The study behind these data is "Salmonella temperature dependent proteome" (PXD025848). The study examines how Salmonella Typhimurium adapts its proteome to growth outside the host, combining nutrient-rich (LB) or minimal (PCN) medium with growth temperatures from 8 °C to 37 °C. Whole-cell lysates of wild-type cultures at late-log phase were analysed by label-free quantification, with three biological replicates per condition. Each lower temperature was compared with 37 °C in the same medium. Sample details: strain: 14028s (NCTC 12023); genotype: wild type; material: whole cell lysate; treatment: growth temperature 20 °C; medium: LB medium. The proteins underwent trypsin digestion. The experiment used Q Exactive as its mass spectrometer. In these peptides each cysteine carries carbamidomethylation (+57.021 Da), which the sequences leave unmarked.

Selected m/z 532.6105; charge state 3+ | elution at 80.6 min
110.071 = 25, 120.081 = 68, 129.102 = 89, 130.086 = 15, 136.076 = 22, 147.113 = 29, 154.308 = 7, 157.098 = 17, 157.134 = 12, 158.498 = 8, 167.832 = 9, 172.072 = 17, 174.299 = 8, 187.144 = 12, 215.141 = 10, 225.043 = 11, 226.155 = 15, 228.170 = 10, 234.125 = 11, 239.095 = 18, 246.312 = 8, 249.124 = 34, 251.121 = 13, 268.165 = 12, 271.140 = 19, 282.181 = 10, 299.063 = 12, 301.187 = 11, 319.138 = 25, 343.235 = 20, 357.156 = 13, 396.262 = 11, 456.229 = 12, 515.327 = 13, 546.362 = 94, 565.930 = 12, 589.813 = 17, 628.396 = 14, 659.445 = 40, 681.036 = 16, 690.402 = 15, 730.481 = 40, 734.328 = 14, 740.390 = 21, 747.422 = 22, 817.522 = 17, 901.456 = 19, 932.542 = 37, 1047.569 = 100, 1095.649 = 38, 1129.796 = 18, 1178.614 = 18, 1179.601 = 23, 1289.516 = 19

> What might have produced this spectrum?
VGNFMDDSAITAKVK (confidence 99%)

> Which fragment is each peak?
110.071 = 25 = none, 120.081 = 68 = F immonium, 129.102 = 89 = a2, 130.086 = 15 = y1-NH3, 136.076 = 22 = none, 147.113 = 29 = y1, 154.308 = 7 = none, 157.098 = 17 = b2, 157.134 = 12 = none, 158.498 = 8 = none, 167.832 = 9 = none, 172.072 = 17 = internal-GN, 174.299 = 8 = none, 187.144 = 12 = internal-IT-CO, 215.141 = 10 = internal-IT, 225.043 = 11 = none, 226.155 = 15 = none, 228.170 = 10 = y2-H2O, 234.125 = 11 = none, 239.095 = 18 = none, 246.312 = 8 = none, 249.124 = 34 = none, 251.121 = 13 = none, 268.165 = 12 = none, 271.140 = 19 = b3, 282.181 = 10 = none, 299.063 = 12 = none, 301.187 = 11 = internal-TAK, 319.138 = 25 = internal-GNF, 343.235 = 20 = none, 357.156 = 13 = none, 396.262 = 11 = none, 456.229 = 12 = none, 515.327 = 13 = none, 546.362 = 94 = y5, 565.930 = 12 = none, 589.813 = 17 = y11++, 628.396 = 14 = none, 659.445 = 40 = y6, 681.036 = 16 = none, 690.402 = 15 = none, 730.481 = 40 = y7, 734.328 = 14 = none, 740.390 = 21 = none, 747.422 = 22 = none, 817.522 = 17 = y8, 901.456 = 19 = none, 932.542 = 37 = y9, 1047.569 = 100 = y10, 1095.649 = 38 = none, 1129.796 = 18 = none, 1178.614 = 18 = y11, 1179.601 = 23 = none, 1289.516 = 19 = none

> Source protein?
Osmotically-inducible protein Y (osmY, A0A0F6BBA5, Salmonella typhimurium), residues 54 to 68; it is shared, with other genes numbering 3.

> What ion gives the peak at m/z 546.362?
The ion at m/z 546.362 is y5, corresponding to the last 5 residues (TAKVK), charge 1+.

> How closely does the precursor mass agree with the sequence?
The error is +4.5 ppm relative to the theoretical m/z of 532.6081.

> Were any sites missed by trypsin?
The chain stayed uncut after K13, which makes 1.